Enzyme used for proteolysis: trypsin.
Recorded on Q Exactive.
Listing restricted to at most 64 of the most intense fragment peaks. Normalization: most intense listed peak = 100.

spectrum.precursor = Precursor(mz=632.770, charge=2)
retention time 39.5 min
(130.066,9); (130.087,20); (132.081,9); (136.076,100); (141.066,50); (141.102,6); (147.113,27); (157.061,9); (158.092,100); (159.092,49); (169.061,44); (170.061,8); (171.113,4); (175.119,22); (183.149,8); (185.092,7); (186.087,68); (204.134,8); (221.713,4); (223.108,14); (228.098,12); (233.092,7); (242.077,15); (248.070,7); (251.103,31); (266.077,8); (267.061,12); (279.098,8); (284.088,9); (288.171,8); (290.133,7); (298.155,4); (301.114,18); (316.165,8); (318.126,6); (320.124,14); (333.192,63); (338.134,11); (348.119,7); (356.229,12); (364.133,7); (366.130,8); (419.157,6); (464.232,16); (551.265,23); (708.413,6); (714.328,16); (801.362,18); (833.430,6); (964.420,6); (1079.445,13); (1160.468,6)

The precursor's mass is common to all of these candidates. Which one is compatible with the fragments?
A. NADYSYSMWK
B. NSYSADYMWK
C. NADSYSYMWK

Final answer: A, NADYSYSMWK. Compare the matched b and y ions: 10 for A, 3 for B and 8 for C.

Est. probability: 99%
Peak labels: 130.087 is y1-NH3, 136.076 is imm Y, 147.113 is y1, 158.092 is a2, 159.092 is imm W, 169.061 is b2-NH3, 186.087 is b2, 223.108 is int YS-CO, 233.092 is int YS-H2O, 251.103 is int YS, 279.098 is int DY, 284.088 is b3-NH3, 290.133 is int MW-CO, 301.114 is b3, 316.165 is y2-NH3, 318.126 is int MW, 320.124 is int SYS-H2O, 333.192 is y2, 338.134 is int SYS, 348.119 is int DYS-H2O, 366.130 is int DYS, 464.232 is y3, 551.265 is y4, 714.328 is y5, 801.362 is y6, 964.420 is y7, 1079.445 is y8